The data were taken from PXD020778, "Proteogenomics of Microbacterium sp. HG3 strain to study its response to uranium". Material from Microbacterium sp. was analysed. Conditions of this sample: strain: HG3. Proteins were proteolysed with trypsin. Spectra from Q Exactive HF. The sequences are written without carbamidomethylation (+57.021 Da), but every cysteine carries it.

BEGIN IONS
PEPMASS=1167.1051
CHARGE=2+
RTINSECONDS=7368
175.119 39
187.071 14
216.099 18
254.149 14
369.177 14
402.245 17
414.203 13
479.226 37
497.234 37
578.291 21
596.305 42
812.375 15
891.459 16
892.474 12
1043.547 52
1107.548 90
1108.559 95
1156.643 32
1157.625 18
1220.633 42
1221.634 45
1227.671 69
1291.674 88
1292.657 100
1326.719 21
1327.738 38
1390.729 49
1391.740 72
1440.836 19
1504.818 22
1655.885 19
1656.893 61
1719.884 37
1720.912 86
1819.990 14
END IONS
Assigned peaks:
- 175.12: y1 +R
- 402.25: y3 +NI
- 891.46: y7
- 1107.55: y9 +SE
- 1220.63: y10 +L
- 1291.67: y11 +A
- 1390.73: y12 +V
- 1719.88: y15 +SEL
- 187.07: b2 +EG
- 414.20: b4 +IN
- 1043.55: y9-CH4SO
- 1227.67: y11-CH4SO
- 497.23: b5-H2O
- 596.31: b6-H2O
- 812.38: b8-H2O
- 1108.56: y9 M+1
- 1221.63: y10 M+1
- 1391.74: y12 M+1
Candidate: EGINTVSELVALSETQLM[+15.9949]NIR (confident)
Theoretical neutral mass: 2332.1944 Da
Residues whose order the peaks leave open: E1-G2, I3-N4, T5-V6, S7-L9, S13-E14, T15-M18, N19-I20